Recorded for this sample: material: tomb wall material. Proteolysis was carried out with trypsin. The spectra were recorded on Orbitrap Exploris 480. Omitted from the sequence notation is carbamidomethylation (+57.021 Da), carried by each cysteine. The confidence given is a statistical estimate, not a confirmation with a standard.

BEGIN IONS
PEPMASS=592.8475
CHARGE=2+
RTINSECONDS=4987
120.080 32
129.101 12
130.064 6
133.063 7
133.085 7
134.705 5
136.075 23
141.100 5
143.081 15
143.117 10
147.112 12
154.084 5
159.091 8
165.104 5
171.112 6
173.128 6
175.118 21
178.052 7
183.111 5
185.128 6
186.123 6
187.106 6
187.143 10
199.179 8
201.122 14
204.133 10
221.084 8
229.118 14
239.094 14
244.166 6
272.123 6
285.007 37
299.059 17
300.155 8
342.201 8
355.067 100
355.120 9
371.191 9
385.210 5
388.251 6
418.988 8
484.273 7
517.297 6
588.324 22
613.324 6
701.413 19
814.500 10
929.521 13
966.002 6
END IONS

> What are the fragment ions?
* 129.10 = y1-H2O
* 143.08 = b2
* 147.11 = y1
* 186.12 = y2-H2O
* 187.11 = y2-NH3
* 204.13 = y2
* 272.12 = int(AEA)
* 300.16 = int(ALD)
* 342.20 = y7-H2O 2+
* 371.19 = b4
* 388.25 = y4
* 484.27 = b5
* 517.30 = y5
* 588.32 = y6
* 701.41 = y7
* 814.50 = y8
* 929.52 = y9

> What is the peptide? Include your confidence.
AALDLIAEAIGK
Chance of being right: 99%
Alternatives: none found

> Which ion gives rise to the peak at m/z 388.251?
mz=388.251; ion=y4; description=the last 4 residues (AIGK), charge 1+

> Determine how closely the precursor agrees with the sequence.
From the calculated m/z, 592.8479, an error of -0.7 ppm follows.

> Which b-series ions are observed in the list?
b2, b4 and b5.

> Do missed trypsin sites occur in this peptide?
Zero.